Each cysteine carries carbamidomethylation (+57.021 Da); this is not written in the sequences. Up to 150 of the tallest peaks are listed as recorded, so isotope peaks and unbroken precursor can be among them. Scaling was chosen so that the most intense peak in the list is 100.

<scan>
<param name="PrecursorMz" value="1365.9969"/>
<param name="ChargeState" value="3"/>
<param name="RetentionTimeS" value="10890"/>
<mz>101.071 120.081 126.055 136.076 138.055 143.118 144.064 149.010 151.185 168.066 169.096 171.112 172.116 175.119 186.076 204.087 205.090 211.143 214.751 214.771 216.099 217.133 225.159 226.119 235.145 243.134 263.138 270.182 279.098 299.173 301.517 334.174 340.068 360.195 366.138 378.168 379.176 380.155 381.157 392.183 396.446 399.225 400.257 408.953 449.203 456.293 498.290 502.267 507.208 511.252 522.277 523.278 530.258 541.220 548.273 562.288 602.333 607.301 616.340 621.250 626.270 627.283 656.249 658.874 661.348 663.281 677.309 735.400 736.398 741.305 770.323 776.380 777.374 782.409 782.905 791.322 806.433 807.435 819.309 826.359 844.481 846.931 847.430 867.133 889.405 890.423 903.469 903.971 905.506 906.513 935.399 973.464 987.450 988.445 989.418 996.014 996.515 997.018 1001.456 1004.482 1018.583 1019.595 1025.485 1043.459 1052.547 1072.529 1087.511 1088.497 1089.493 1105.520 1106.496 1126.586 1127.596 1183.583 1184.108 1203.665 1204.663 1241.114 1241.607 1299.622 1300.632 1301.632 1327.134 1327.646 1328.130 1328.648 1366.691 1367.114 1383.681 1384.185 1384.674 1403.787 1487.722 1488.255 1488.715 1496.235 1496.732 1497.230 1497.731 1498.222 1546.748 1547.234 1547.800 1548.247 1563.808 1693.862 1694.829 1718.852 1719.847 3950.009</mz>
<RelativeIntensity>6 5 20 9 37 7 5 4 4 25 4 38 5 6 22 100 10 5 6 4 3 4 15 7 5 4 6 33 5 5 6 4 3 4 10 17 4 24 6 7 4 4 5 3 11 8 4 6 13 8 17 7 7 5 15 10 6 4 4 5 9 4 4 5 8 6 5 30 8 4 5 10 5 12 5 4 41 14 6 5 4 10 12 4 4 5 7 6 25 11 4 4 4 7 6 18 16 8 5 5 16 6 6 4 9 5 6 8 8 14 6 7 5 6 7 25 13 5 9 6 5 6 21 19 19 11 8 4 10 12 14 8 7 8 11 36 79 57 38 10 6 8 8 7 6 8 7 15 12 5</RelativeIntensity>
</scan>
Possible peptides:
  VAVYDLDNNTPQLGDDDFLGQIECSLGQIVAGRPFMK - 0.99
PTMs: only the fixed ones; Theoretical neutral mass: 4094.9718 Da; Mass error: -0.7 ppm; Share of listed intensity explained: 57%; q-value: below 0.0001; Source protein: Copine-3 (DPMN_171158, A0A9D4E171); Observed mass: 4094.969 Da
Ions assigned:
m/z 1496.73: y27^2 M+1
m/z 1497.23: y27^2 M+2
m/z 806.43: y7
m/z 171.11: b2
m/z 1497.73: y27^2 M+3
m/z 1496.24: y27^2
m/z 270.18: b3
m/z 735.40: y6
m/z 1203.67: y11
m/z 905.51: y8
m/z 1327.13: y24^2
m/z 1327.65: y24^2 M+1
m/z 996.01: y18^2
m/z 522.28: y4
m/z 378.17: int VYD
m/z 996.52: y18^2 M+1
m/z 1018.58: y9
m/z 548.27: b5
m/z 1105.52: b10
m/z 807.44: y7 M+1
m/z 1204.66: y11 M+1
m/z 507.21: int YDLD
m/z 1384.19: y25^2 M+1
m/z 782.41: y14^2
m/z 847.43: y15^2 M+1
m/z 906.51: y8 M+1
m/z 449.20: int AVYD
m/z 776.38: b7
m/z 1383.68: y25^2
m/z 846.93: y15^2
m/z 1052.55: y19^2
m/z 1241.61: y22^2 M+1
m/z 136.08: imm(Y)
m/z 997.02: y18^2 M+2
m/z 736.40: y6 M+1
m/z 1403.79: y13
m/z 661.35: b6
m/z 511.25: int PQLGD
m/z 1089.49: b10-NH3 M+1
m/z 1088.50: b10-NH3
m/z 530.26: b5-H2O
m/z 523.28: y4 M+1
m/z 1487.72: y27-NH3^2
m/z 143.12: a2
m/z 392.18: int YDL
m/z 903.47: y16^2
m/z 226.12: int PQ
m/z 903.97: y16^2 M+1
m/z 1546.75: y28^2
m/z 1563.81: y14
m/z 1087.51: b10-H2O
m/z 1019.60: y9 M+1
m/z 602.33: y11^2
m/z 101.07: imm(Q)
m/z 263.14: int VY
m/z 1183.58: y21^2
m/z 782.91: y14^2 M+1
m/z 890.42: b8
m/z 120.08: imm(F)
m/z 235.15: int VY-CO
m/z 172.12: b2 M+1
m/z 1241.11: y22^2
m/z 658.87: y12^2
m/z 279.10: int YD
m/z 299.17: int QLG
m/z 1004.48: b9
m/z 987.45: b9-NH3
m/z 334.17: int AVY
m/z 243.13: int IE
m/z 216.10: int NT

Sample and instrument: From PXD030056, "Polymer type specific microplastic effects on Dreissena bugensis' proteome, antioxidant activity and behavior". Source species: Dreissena rostriformis bugensis. Sample details: material: digestive gland. Enzyme: trypsin. Run on Q Exactive HF-X.